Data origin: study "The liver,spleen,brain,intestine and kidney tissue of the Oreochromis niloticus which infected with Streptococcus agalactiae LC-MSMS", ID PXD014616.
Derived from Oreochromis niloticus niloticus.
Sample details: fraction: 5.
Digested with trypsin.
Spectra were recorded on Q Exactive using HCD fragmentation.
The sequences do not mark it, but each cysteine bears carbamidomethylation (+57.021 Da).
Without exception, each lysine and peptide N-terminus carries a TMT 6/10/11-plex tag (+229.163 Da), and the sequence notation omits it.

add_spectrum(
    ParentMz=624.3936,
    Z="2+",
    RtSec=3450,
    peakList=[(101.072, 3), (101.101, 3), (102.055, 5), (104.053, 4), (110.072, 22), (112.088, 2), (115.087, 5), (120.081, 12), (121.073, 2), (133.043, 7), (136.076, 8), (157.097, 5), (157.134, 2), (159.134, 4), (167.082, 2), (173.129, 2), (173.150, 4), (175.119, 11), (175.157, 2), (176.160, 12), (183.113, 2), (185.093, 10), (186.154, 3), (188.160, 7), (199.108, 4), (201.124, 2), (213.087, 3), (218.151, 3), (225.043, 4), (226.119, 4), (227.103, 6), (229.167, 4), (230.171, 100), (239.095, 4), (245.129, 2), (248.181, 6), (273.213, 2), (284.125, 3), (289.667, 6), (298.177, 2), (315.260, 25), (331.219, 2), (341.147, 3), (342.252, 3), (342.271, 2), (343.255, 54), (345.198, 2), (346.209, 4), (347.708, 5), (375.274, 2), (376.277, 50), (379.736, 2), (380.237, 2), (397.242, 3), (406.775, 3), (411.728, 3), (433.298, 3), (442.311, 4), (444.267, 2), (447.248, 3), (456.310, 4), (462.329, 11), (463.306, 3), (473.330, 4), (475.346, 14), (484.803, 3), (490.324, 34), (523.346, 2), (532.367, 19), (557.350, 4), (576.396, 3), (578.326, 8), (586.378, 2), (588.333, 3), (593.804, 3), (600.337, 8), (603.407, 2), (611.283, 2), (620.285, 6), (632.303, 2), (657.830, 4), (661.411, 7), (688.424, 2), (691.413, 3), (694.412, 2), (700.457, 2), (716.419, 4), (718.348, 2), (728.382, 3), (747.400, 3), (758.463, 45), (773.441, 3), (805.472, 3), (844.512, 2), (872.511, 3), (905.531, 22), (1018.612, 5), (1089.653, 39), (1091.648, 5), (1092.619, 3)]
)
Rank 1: LFPEGVK 0.99
Explained intensity: 55% | Bond coverage: 6 of 6 | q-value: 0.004 | Species: Oreochromis niloticus | Observed mass: 1246.773 Da | Peptide ends: one end was not made by the enzyme | Stretches of unproven order: none
Labelled peaks:
mz,ion
376.277,y1
475.346,y2
532.367,y3
661.411,y4
758.463,y5
379.736,y5^2
905.531,y6
343.255,b1
490.324,b2
716.419,b4
773.441,b5
872.511,b6
444.267,y6-H2O^2
315.260,a1
462.329,a2
688.424,a4
844.512,a6
284.125,internal-PEG
102.055,immonium E
120.081,immonium F
230.171,cleaved tag